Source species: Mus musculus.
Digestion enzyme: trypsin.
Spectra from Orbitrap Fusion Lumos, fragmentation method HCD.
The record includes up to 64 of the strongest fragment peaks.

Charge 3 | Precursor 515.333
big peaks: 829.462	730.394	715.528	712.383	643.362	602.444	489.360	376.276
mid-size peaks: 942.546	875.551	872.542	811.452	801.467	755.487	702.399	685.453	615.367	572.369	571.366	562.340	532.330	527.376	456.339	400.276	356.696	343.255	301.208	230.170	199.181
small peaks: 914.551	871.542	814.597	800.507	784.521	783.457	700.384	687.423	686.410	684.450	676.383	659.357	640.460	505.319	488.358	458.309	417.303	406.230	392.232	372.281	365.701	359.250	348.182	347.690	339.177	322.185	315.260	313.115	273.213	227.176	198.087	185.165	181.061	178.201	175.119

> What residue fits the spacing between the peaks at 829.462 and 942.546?
The spacing comes out at 113.084. That corresponds to leucine or isoleucine (L/I), residue mass 113.084.

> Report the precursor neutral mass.
1542.977 Da = 3 × (m/z − 1.00728).

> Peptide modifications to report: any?
Yes, the peptide carries a TMT 6/10/11-plex tag on the N-terminus and a TMT 6/10/11-plex tag on K10.

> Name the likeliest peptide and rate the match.
[+229.1629]-AVDQSVLLLK[+229.1629]
Confidence: confident

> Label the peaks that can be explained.
199.18 (int LL-CO), 227.18 (int LL), 230.17 (whole tag), 273.21 (a1), 301.21 (b1), 359.25 (y1-NH3), 372.28 (a2), 376.28 (y1), 400.28 (b2), 489.36 (y2), 602.44 (y3), 615.37 (a4), 643.36 (b4), 702.40 (a5), 712.38 (b5-H2O), 715.53 (y4), 730.39 (b5), 801.47 (a6), 811.45 (b6-H2O), 814.60 (y5), 829.46 (b6), 914.55 (a7), 942.55 (b7)